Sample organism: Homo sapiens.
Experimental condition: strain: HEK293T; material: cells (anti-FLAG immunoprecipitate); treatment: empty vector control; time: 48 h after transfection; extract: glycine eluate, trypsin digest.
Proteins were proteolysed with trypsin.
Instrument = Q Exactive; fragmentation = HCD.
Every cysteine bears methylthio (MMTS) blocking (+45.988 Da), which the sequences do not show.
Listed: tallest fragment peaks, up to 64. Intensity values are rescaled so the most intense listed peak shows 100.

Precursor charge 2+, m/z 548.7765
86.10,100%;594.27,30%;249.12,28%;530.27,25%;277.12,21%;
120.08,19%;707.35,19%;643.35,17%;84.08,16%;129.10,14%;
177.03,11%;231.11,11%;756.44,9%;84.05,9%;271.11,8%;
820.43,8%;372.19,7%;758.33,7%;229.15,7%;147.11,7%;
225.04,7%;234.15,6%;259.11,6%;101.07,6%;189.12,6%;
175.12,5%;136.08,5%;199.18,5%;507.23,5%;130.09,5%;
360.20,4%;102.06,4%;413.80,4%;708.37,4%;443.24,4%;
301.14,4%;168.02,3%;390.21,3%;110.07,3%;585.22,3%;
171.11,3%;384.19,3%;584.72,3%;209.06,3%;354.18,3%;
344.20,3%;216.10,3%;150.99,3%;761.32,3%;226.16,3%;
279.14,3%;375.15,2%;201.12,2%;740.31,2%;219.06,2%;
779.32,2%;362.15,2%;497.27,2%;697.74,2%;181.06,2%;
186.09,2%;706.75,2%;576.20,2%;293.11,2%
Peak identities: 175.12 (y1 +R); 360.20 (y3 +AN); 507.23 (y4 +M[Oxidation]); 594.27 (y5 +S); 707.35 (y6 +L); 354.18 (y6^2); 820.43 (y7 +L); 277.12 (b2 +EF); 390.21 (b3 +L); 443.24 (y4-CH4SO); 530.27 (y5-CH4SO); 643.35 (y6-CH4SO); 756.44 (y7-CH4SO); 259.11 (b2-H2O); 372.19 (b3-H2O); 102.06 (a1); 249.12 (a2); 201.12 (internal-LS); 84.05 (Imm-E-H2O); 86.10 (Imm-L/I); 120.08 (Imm-F)
Plausible peptides: {"EFLLSM[Oxidation]ANR": "99%"}
Modifications: oxidation on M6 | Monoisotopic mass: 1095.5383 Da | Mass error: +0.2 ppm | Share of listed intensity explained: 62% | Cleavages seen: 6 of 8 | Protein match: Peptidyl-prolyl cis-trans isomerase G (PPIG, Q13427) | Protein's organism: Homo sapiens | Neutral mass: 1095.538 Da